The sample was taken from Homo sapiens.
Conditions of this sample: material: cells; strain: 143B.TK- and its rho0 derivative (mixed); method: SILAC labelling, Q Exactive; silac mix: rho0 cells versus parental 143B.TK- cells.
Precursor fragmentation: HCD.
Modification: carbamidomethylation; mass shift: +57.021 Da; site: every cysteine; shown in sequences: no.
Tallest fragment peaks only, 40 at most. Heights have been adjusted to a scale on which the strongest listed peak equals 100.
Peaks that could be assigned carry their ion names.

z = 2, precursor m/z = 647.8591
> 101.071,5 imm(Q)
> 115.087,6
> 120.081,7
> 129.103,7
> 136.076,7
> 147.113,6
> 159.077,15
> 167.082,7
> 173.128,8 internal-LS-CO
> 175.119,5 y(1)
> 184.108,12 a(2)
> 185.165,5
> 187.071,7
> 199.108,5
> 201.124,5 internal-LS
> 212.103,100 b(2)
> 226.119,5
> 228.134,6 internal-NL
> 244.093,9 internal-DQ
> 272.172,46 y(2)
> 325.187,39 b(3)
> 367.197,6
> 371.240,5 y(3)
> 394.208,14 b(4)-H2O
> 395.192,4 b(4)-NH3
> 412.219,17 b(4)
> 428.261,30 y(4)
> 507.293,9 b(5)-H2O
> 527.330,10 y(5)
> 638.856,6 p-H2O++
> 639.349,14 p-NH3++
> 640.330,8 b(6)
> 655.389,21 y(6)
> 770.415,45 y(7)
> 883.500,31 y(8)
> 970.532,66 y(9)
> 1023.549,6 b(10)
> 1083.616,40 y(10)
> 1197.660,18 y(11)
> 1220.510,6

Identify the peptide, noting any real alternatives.
PNLSIDQVGVPR [near certain, 99%]

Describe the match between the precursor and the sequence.
The error is -0.3 ppm, given a calculated m/z of 647.8593.

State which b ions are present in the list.
b2, b3, b4, b6 and b10.

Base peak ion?
The peak at m/z 212.103 comes from b(2), that is, the first 2 residues (PN), charge 1+.